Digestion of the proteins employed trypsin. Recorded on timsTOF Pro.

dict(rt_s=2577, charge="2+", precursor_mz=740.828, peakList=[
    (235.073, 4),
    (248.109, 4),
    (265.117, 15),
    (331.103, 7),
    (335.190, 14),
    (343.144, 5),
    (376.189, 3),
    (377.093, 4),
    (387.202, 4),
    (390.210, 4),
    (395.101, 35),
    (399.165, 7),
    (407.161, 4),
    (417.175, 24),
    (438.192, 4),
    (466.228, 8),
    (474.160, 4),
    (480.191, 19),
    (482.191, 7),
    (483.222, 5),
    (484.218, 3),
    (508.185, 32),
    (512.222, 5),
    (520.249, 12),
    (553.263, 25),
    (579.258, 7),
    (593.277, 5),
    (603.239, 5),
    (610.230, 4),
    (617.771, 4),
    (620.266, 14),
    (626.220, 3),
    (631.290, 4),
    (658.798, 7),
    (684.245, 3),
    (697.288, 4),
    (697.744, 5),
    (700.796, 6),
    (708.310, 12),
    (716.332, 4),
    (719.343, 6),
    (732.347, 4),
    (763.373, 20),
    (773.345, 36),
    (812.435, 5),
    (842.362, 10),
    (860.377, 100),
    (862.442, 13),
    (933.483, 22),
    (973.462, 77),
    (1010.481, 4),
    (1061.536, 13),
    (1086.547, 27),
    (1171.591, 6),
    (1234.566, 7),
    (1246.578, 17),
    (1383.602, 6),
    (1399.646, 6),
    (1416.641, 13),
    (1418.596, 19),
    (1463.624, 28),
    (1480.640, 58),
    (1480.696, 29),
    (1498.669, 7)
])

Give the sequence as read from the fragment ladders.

The precursor appears at m/z 740.828 with charge 2+; its neutral mass is 1479.641 Da.

Reading the y ions from the C-terminus, with water plus a proton (19.018) as the start:
y? 335.190: +316.172 = a stretch that the mass alone does not identify
y? 466.228: +131.038 = M
y? 553.263: +87.035 = S
y? 716.332: +163.069 = Y
y? 773.345: +57.013 = G
y? 860.377: +87.032 = S
y? 973.462: +113.085 = L/I
y? 1086.547: +113.085 = L/I
y? 1246.578: +160.031 = C(+57.02)
From the last y ion up to MH+: 234.07 = a gap (could be M(+15.99) + S, in either order)

b ladder from the N-terminus, baseline proton = 1.007:
b2 235.073: +234.066 = a gap (could be M(+15.99) + S, in either order)
b3 395.101: +160.028 = C(+57.02)
b4 508.185: +113.084 = L/I
b6 708.310: +200.125 = a gap (could be L/I + S, or T + V, in either order)

What the steps support is <gap 234.066>C[+57.0215]LLSGYSM<gap 316.172>; they leave the rest open. L = Leu or Ile.

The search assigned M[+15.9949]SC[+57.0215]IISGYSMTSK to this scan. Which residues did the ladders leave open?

M[+15.9949]S weighs 234.067, for the gap of 234.066.
TSK weighs 316.175, for the gap of 316.172.
The whole peptide comes to 1479.641 Da, against 1479.641 measured.

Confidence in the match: 99%
Fragment ions: {"235.073": "b2", "331.103": "b3-CH4SO", "335.190": "y3", "377.093": "b3-H2O", "387.202": "internal-C[+57.0215]II", "395.101": "b3", "466.228": "y4", "480.191": "a4", "508.185": "b4", "553.263": "y5", "658.798": "y12-NH3^2", "708.310": "b6", "716.332": "y6", "773.345": "y7", "842.362": "y8-H2O", "860.377": "y8", "973.462": "y9", "1086.547": "y10", "1246.578": "y11", "1480.640": "prec"}